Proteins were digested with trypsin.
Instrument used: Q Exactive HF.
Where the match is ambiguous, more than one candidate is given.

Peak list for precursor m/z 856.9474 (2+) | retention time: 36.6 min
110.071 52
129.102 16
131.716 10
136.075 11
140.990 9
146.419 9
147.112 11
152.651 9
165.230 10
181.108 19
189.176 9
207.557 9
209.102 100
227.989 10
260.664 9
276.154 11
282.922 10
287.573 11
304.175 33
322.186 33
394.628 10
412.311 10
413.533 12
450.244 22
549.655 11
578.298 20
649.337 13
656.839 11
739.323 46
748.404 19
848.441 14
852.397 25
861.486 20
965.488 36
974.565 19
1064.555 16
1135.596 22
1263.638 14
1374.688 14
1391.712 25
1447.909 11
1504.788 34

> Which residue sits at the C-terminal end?
K = lysine.

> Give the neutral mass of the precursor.
Neutral mass: 1711.880 Da; formula: (m/z − 1.00728) × 2.

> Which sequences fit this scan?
{"HAIQQAVLLGYNEEK": "90%"}

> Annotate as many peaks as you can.
147.112 → y1
276.154 → y2
739.323 → y6
852.397 → y7
965.488 → y8
1064.555 → y9
1135.596 → y10
1263.638 → y11
1391.712 → y12
1504.788 → y13
209.102 → b2
322.186 → b3
450.244 → b4
578.298 → b5
649.337 → b6
748.404 → b7
861.486 → b8
974.565 → b9
129.102 → y1-H2O
1374.688 → y12-NH3
304.175 → b3-H2O
181.108 → a2
848.441 → p-NH3++
110.071 → Imm-H
136.075 → Imm-Y

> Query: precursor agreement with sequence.
Against the calculated m/z of 856.9519, the error is -5.3 ppm.

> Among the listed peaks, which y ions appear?
y1, y2, y6, y7, y8, y9, y10, y11, y12 and y13.

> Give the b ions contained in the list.
b2, b3, b4, b5, b6, b7, b8 and b9.